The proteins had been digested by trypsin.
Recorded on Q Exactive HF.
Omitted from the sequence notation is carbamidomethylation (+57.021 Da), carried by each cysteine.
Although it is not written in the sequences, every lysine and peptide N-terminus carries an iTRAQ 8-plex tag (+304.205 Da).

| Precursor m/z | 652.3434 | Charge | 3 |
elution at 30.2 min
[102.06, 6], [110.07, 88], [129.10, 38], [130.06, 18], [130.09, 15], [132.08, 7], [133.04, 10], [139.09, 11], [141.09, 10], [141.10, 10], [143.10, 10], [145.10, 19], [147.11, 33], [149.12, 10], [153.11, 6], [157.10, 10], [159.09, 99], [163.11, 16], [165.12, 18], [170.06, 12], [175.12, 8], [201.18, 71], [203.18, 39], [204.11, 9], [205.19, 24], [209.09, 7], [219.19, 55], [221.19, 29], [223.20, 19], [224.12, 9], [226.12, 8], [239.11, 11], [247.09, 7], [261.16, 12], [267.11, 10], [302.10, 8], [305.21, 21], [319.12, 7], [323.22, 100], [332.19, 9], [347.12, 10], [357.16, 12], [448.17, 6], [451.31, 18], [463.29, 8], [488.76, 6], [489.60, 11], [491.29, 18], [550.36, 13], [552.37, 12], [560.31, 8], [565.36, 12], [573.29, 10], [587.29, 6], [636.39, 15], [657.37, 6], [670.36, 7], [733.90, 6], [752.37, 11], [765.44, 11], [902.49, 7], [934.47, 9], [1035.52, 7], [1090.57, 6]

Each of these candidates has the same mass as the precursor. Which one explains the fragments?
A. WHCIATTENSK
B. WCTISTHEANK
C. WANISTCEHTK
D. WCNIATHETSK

Candidate B: WCTISTHEANK.

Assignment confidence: near certain, 99%
Annotated peaks:
m/z 102.06: imm(E)
m/z 110.07: imm(H)
m/z 133.04: imm(C(cam))
m/z 159.09: imm(W)
m/z 305.21: intact tag
m/z 451.31: y(1)
m/z 463.29: a(1)
m/z 491.29: b(1)
m/z 565.36: y(2)
m/z 636.39: y(3)
m/z 752.37: b(3)
m/z 765.44: y(4)
m/z 902.49: y(5)
m/z 934.47: b(5)-H2O
m/z 1035.52: b(6)-H2O
m/z 1090.57: y(7)